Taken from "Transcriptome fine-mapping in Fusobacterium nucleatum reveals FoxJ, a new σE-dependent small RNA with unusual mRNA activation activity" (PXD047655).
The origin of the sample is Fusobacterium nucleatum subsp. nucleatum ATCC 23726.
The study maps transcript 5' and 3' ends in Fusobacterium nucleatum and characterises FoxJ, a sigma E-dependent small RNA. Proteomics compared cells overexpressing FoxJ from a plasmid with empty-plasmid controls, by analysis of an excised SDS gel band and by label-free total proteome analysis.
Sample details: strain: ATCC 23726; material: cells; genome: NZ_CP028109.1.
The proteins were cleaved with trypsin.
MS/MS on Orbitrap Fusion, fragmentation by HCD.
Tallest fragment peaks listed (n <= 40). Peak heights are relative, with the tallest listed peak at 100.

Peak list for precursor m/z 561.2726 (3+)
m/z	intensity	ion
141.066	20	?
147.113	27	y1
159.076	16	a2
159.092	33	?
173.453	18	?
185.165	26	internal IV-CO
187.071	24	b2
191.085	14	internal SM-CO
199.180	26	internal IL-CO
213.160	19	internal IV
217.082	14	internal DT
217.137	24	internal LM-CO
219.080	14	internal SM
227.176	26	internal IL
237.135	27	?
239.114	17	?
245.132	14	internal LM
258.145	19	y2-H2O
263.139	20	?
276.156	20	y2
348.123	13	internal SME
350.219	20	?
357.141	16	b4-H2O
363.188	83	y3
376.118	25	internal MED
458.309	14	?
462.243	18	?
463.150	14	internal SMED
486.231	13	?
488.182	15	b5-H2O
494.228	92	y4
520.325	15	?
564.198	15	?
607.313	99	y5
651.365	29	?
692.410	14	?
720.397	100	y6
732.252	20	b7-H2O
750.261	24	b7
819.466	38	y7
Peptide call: ADTSMEDIVILMSEK (prob. 0.99)
Elemental formula: C70H120N16O27S2
Theoretical neutral mass: 1680.7950 Da
Mass error: +0.6 ppm
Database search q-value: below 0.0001
Organism: Fusobacterium nucleatum
Order not shown by the fragments: A1-D2, T3-D7